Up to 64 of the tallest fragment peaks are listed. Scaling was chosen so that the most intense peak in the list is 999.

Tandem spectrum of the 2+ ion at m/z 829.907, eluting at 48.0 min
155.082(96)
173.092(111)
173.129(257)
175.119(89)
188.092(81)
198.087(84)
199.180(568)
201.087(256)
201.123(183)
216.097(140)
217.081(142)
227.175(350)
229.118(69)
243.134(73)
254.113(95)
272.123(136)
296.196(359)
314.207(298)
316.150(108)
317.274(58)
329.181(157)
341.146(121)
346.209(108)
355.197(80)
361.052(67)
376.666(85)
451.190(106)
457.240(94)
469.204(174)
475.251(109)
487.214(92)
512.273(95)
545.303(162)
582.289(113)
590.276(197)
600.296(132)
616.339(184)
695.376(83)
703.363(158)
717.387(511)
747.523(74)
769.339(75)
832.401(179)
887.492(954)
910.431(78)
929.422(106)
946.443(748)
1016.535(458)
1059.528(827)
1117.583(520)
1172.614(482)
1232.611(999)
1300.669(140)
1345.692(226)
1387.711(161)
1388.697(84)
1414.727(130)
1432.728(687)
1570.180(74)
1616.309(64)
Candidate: EAASQLLNELDEQAK
Confidence: 0.90
Alternative assignments: nothing close
Chemical formula: C69H115N19O28
Calculated monoisotopic mass: 1657.8159 Da
Share of listed intensity explained: 37%
Bond coverage: 11 of 14
Measured neutral mass: 1657.799 Da
Residues the ladder does not order: E1-A2, Q13-K15
Fragment annotation:
a2 173.092
b2 201.087
y2-NH3 201.123
b3-H2O 254.113
b3 272.123
y3-NH3 329.181
b4-H2O 341.146
y3 346.209
y4-H2O 457.240
b5-H2O 469.204
y4 475.251
b5 487.214
b6-H2O 582.289
y5 590.276
b6 600.296
b7-H2O 695.376
y6 703.363
y7 832.401
y8-NH3 929.422
y8 946.443
y9 1059.528
y10 1172.614
y11 1300.669
y12 1387.711

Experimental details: Experimental condition: organism: Escherichia phage; strain: phi345; material: CsCl-purified phage particles; shiga toxin gene: stx2a present. The proteins were cleaved with trypsin. The mass spectrometer used was Orbitrap Fusion Lumos, with HCD as the fragmentation method.